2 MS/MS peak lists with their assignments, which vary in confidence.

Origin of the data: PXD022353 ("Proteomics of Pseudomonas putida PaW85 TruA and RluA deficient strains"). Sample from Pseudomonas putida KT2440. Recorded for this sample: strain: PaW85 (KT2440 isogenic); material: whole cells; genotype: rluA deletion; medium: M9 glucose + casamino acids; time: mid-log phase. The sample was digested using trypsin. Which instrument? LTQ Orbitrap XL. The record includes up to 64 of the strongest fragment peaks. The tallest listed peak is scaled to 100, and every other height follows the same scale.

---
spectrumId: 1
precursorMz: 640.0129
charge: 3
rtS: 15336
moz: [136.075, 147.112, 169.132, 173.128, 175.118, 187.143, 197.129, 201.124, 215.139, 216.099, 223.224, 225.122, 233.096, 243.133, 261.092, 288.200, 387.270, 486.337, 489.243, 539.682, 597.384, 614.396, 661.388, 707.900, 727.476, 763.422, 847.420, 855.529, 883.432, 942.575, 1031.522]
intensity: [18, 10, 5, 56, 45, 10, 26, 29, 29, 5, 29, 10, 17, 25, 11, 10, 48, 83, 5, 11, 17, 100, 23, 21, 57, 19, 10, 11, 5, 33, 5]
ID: ELTFQDLESQLQVVIR, 0.50; or EITFQDLESQLQVVIR, 0.50
Peaks accounted for for the first candidate: y1+ = 175.118; a2+ = 215.139; b2-H2O+ = 225.122; b2+ = 243.133; y2+ = 288.200; y3+ = 387.270; y4+ = 486.337; y5+ = 614.396; y6+ = 727.476; b7+ = 847.420; y7+ = 855.529; y8+ = 942.575

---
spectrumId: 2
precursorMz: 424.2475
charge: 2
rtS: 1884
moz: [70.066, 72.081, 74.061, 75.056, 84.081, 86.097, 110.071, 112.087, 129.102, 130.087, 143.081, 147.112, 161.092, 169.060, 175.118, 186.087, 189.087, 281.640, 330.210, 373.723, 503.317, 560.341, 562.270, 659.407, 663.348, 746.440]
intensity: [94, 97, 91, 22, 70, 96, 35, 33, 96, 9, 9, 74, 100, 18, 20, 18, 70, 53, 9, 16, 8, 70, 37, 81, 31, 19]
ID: TSVGKLDK, 0.70; or TSVGKIDK, 0.30
Peaks accounted for for the first candidate: Imm-V = 72.081; a1+ = 74.061; Imm-K-NH3 = 84.081; Imm-L/I = 86.097; y1-H2O+ = 129.102; y1-NH3+ = 130.087; y1+ = 147.112; a2+ = 161.092; b2+ = 189.087; y6++ = 330.210; y7++ = 373.723; y4+ = 503.317; y5+ = 560.341; y6+ = 659.407; y7+ = 746.440